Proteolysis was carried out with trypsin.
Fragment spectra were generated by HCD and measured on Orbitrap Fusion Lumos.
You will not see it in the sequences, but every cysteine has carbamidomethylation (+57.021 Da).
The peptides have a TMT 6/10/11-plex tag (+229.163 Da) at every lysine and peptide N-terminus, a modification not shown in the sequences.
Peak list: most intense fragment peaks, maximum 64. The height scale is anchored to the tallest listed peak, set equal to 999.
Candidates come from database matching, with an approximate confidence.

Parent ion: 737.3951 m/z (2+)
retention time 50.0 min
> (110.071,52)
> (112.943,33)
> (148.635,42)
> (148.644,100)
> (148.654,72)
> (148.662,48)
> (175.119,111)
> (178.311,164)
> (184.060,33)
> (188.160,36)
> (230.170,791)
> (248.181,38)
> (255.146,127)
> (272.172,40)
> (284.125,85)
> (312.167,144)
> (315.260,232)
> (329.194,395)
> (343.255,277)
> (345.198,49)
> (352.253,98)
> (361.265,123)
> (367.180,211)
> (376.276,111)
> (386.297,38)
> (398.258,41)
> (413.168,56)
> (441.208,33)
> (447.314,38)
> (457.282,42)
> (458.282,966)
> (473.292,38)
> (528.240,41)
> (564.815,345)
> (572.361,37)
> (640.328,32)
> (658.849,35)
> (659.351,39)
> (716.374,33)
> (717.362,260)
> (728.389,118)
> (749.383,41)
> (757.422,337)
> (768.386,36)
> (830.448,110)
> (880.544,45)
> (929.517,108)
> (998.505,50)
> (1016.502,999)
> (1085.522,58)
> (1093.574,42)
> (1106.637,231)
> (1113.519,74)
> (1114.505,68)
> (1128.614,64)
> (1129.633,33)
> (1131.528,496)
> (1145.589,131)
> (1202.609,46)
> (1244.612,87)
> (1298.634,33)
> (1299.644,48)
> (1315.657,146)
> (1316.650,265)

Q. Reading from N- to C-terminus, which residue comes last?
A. Arginine (R).

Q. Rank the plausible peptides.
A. IDGSDIVSEGPR
Match probability: 99%

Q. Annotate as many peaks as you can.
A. y1 = 175.119, cleaved tag = 230.170, y2-NH3 = 255.146, y2 = 272.172, int(EGP) = 284.125, y3-NH3 = 312.167, a1 = 315.260, y3 = 329.194, b1 = 343.255, y4-NH3 = 441.208, b2 = 458.282, y5-NH3 = 528.240, b5 = 717.362, prec-H2O++ = 728.389, y7 = 757.422, b6 = 830.448, b7 = 929.517, y10 = 1016.502, y11-H2O = 1113.519, y11-NH3 = 1114.505, y11 = 1131.528, b9 = 1145.589, b10 = 1202.609